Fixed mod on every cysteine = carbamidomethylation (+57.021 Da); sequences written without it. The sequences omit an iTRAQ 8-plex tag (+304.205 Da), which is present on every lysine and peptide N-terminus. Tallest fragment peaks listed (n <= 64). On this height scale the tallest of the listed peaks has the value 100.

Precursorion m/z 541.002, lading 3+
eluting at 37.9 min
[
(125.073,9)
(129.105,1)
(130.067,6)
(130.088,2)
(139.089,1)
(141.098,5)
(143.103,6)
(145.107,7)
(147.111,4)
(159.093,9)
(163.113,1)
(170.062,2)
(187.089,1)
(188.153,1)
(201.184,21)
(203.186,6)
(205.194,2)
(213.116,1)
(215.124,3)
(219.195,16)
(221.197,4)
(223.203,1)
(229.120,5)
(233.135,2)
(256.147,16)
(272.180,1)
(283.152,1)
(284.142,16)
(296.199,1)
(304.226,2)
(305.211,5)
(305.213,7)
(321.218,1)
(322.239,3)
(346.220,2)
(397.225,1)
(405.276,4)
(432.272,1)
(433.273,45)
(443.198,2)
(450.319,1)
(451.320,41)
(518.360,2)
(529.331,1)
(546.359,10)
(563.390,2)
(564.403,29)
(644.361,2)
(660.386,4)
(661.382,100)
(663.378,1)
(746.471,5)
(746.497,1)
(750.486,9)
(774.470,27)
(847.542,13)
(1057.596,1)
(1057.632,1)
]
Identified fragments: imm. W at 159.093; LD internal at 229.120; PW-CO internal at 256.147; PW internal at 284.142; whole tag at 305.213; LPW internal at 397.225; a1+ at 405.276; b1+ at 433.273; y1+ at 451.320; a2+ at 518.360; b2-NH3+ at 529.331; b2+ at 546.359; y2+ at 564.403; b3-NH3+ at 644.361; b3+ at 661.382; a4+ at 746.471; y3+ at 750.486; b4+ at 774.470; y4+ at 847.542; b6+ at 1057.596; y6-H2O+ at 1057.632
Interpretation: QLDLPWLK 99%
Modified residues: only the fixed ones | Formula: C63[13C]14H125N17[15N]2O18 | Calculated monoisotopic mass: 1619.9860 Da | Bond coverage: 7 of 7 | Measured neutral mass: 1619.984 Da

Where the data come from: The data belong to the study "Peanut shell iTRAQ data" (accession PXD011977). The sample analysed here came from Arachis hypogaea. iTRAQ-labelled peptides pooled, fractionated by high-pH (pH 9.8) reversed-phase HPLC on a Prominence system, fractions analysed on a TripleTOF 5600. Conditions of this sample: run type: fraction series; material: shell; extract: high-pH reversed-phase peptide fraction; itraq channels: mixed treatment conditions. Digestion was done with trypsin. Measured on TripleTOF 5600.